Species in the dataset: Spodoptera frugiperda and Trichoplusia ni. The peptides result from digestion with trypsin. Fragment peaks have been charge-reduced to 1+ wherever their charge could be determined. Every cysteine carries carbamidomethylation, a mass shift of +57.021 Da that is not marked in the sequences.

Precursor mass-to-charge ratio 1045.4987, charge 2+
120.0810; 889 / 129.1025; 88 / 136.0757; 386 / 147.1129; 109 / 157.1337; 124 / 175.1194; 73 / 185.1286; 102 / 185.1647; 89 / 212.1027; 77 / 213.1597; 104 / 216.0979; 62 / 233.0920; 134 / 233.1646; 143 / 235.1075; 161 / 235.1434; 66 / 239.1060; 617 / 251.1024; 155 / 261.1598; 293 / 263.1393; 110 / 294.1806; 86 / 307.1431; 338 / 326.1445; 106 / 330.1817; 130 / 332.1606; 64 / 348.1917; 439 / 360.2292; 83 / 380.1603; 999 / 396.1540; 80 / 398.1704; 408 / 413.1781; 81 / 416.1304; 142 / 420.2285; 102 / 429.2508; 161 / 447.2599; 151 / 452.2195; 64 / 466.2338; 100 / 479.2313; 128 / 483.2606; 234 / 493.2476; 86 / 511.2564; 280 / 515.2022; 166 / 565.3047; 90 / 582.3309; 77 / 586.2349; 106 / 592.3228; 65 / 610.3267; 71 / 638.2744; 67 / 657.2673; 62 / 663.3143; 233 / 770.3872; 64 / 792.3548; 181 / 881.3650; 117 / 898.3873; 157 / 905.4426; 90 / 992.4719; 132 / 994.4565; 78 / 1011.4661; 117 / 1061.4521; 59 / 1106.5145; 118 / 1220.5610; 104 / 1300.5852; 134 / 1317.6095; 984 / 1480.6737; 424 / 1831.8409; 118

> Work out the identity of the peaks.
y1 +K: 147.1129
y2 +C: 307.1431
y3 +I: 420.2285
y5 +NE: 663.3143
y6 +E: 792.3548
y7 +L: 905.4426
y8 +S: 992.4719
y9 +N: 1106.5145
y10 +N: 1220.5610
y11 +P: 1317.6095
y12 +Y: 1480.6737
b2 +YS: 251.1024
b3 +F: 398.1704
b4 +L: 511.2564
b5 +V: 610.3267
y1-18: 129.1025
y11-17: 1300.5852
b2-18: 233.0920
b3-18: 380.1603
b4-18: 493.2476
a4: 483.2606
a5: 582.3309
int(LV-28): 185.1647
int(PN): 212.1027
int(LV): 213.1597
int(FL-28): 233.1646
int(SF): 235.1075
int(VY-28): 235.1434
int(FL): 261.1598
int(VY): 263.1393
int(PNN): 326.1445
int(SFL-18): 330.1817
int(SFL): 348.1917
int(FLV): 360.2292
int(PNNS): 413.1781
int(SFLV): 447.2599
immonium F: 120.0810
immonium Y: 136.0757

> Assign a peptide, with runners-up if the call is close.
{"YSFLVYPNNSLENEICK": "confident, 99%"}

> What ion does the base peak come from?
m/z 380.1603 is labelled b3-18, which refers to the first 3 residues (YSF), charge 1+ after loss of water.

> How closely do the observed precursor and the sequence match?
We calculate m/z 1045.4986, so the error is +0.1 ppm.

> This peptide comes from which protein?
Transient receptor potential cation channel protein painless (LOC118267414, A0A9R0D1Z4, Spodoptera frugiperda), residues 460 to 476; the same sequence is also encoded elsewhere (other genes: 1).